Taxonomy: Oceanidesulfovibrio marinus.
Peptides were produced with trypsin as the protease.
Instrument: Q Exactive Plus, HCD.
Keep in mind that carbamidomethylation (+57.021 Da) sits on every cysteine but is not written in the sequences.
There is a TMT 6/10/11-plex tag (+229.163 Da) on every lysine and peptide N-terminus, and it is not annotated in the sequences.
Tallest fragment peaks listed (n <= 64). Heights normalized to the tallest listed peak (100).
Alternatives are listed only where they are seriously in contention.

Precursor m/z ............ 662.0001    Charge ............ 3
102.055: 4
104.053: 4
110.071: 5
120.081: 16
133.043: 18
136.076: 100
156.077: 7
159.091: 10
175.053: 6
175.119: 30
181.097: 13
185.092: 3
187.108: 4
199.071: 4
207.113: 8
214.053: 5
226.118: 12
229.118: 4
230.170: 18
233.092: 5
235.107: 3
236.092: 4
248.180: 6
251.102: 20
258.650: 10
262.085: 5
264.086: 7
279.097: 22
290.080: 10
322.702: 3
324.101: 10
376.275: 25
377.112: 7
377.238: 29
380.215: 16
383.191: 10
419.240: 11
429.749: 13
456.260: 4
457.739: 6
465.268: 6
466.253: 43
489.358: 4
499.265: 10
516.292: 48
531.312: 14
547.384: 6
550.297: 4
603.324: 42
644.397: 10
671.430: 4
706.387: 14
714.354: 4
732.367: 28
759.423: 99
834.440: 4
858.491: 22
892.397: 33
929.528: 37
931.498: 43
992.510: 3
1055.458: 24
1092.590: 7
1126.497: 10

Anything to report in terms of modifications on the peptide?
Nope.

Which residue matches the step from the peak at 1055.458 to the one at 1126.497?
The difference is 71.039, which corresponds to alanine (A), residue mass 71.037.

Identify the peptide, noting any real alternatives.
{"FPGLDVAYCESPPFR": "firm"}

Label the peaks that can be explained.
[(175.119, "y1"), (419.240, "y3"), (516.292, "y4"), (258.650, "y4^2+"), (603.324, "y5"), (732.367, "y6"), (892.397, "y7"), (1055.458, "y8"), (1126.497, "y9"), (377.238, "b1"), (531.312, "b3"), (644.397, "b4"), (759.423, "b5"), (858.491, "b6"), (929.528, "b7"), (1092.590, "b8"), (499.265, "y4-NH3"), (714.354, "y6-H2O"), (185.092, "int SP"), (207.113, "int AY-CO"), (229.118, "int LD"), (235.107, "int AY"), (262.085, "int CE-CO"), (290.080, "int CE"), (324.101, "int YC"), (377.112, "int CES"), (383.191, "int PGLD"), (102.055, "immonium E"), (120.081, "immonium F"), (133.043, "immonium C(cam)"), (136.076, "immonium Y"), (230.170, "tag ion")]